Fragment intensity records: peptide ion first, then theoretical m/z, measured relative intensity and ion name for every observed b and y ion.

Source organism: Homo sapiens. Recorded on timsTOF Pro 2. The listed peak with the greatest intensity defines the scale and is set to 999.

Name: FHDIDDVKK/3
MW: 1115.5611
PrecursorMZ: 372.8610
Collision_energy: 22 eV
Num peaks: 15
275.208 421 y2
285.135 391 b2
359.211 373 y6²⁺
374.276 343 y3
400.162 999 b3
416.724 331 y7²⁺
485.254 481 y8²⁺
489.303 541 y4
513.246 433 b4
604.330 987 y5
628.273 247 b5
717.414 541 y6
743.299 518 b6
832.441 505 y7
842.368 277 b7

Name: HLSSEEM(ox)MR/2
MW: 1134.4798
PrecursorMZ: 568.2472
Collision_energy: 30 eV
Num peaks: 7
251.150 999 b2
453.195 639 y3
711.280 473 y5
798.312 158 y6
830.335 315 b7
885.344 819 y7
998.428 766 y8

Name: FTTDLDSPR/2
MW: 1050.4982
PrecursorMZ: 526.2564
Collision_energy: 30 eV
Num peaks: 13
249.123 81 b2
272.172 61 y2
350.171 23 b3
359.204 135 y3
465.198 70 b4
474.231 216 y4
578.282 32 b5
587.315 290 y5
693.309 34 b6
702.342 397 y6
780.341 5 b7
803.389 999 y7
904.437 333 y8

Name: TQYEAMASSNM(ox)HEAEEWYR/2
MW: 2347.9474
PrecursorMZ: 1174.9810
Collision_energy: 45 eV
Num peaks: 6
522.219 999 b4
524.262 583 y3
795.334 476 b7
969.398 155 b9
1380.564 595 y10
1467.596 345 y11

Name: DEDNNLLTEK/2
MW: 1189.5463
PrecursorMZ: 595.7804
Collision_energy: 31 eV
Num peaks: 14
245.077 378 b2
360.104 459 b3
377.203 855 y3
474.147 264 b4
490.287 557 y4
588.190 310 b5
603.371 357 y5
701.274 493 b6
717.414 753 y6
814.358 425 b7
831.457 999 y7
946.484 884 y8
1044.448 94 b9
1075.527 191 y9

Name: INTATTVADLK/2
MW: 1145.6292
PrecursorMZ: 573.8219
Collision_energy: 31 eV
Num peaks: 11
228.134 502 b2
329.182 338 b3
400.219 53 b4
501.267 246 b5
701.383 198 b7
747.425 680 y7
772.420 48 b8
818.462 999 y8
887.447 154 b9
919.509 463 y9
1033.552 294 y10

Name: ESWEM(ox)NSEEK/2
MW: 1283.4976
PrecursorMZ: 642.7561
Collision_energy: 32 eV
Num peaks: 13
217.082 741 b2
403.161 396 b3
405.198 540 y3
492.230 270 y4
532.204 383 b4
606.273 999 y5
679.239 528 b5
753.308 415 y6
793.282 289 b6
880.314 63 b7
882.351 628 y7
1068.430 251 y8
1155.462 339 y9

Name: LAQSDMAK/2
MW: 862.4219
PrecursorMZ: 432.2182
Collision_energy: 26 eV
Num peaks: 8
218.150 192 y2
349.190 352 y3
464.217 128 y4
515.246 291 b5
551.249 483 y5
679.308 999 y6
717.324 267 b7
750.345 782 y7

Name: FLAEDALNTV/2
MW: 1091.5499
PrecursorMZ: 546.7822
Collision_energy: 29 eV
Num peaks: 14
219.134 407 y2
261.160 212 b2
332.197 416 b3
333.177 371 y3
461.239 469 b4
517.298 433 y5
576.266 919 b5
647.304 999 b6
760.388 804 b7
761.368 460 y7
832.405 619 y8
874.430 504 b8
945.489 88 y9
975.478 327 b9

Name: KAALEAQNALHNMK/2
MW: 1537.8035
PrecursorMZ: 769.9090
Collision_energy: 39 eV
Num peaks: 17
278.153 350 y2
384.261 711 b4
392.196 505 y3
513.303 443 b5
529.255 762 y4
584.340 412 b6
712.399 999 b7
713.376 474 y6
827.419 505 y7
897.479 206 b9
955.478 443 y8
1010.563 134 b10
1026.515 391 y9
1147.622 237 b11
1155.557 433 y10
1339.679 412 y12
1410.716 371 y13

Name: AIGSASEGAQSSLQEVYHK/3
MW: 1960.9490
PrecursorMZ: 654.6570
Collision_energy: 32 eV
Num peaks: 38
242.150 61 b3
284.172 66 y2
329.182 13 b4
400.219 18 b5
402.206 61 y6²⁺
447.235 110 y3
458.748 27 y7²⁺
487.251 20 b6
502.264 21 y8²⁺
545.780 50 y9²⁺
546.303 94 y4
609.809 19 y10²⁺
616.294 47 b7
645.328 27 y11²⁺
673.315 28 b8
673.839 129 y12²⁺
675.346 114 y5
738.360 118 y13²⁺
744.352 31 b9
781.876 207 y14²⁺
803.405 231 y6
817.394 163 y15²⁺
860.910 128 y16²⁺
872.411 44 b10
889.421 999 y17²⁺
916.489 81 y7
945.963 39 y18²⁺
959.443 17 b11
1003.521 83 y8
1046.475 20 b12
1090.553 170 y9
1159.559 22 b13
1218.611 67 y10
1289.648 26 y11
1346.670 20 y12
1475.713 26 y13
1562.745 11 y14
1633.782 19 y15

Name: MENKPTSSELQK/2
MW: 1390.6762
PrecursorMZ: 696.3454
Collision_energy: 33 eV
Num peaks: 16
375.133 532 b3
503.228 999 b4
517.298 935 y4
600.281 774 b5
604.330 677 y5
691.362 870 y6
701.329 790 b6
788.361 483 b7
792.410 500 y7
875.393 999 b8
889.463 660 y8
1004.435 177 b9
1017.557 806 y9
1117.519 354 b10
1131.600 177 y10
1245.578 419 b11

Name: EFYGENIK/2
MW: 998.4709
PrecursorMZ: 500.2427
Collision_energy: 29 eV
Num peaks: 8
260.197 82 y2
277.118 107 b2
374.240 144 y3
503.282 187 y4
560.304 999 y5
723.367 797 y6
740.289 19 b6
870.436 83 y7

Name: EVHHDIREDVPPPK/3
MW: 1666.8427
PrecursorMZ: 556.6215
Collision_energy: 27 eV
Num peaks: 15
341.218 509 y3
366.177 588 b3
438.271 920 y4
469.259 803 y8²⁺
503.236 353 b4
525.801 999 y9²⁺
566.263 607 b9²⁺
583.314 852 y10²⁺
615.797 744 b10²⁺
618.263 813 b5
651.844 823 y11²⁺
664.323 118 b11²⁺
712.849 470 b12²⁺
720.373 793 y12²⁺
1131.518 206 b9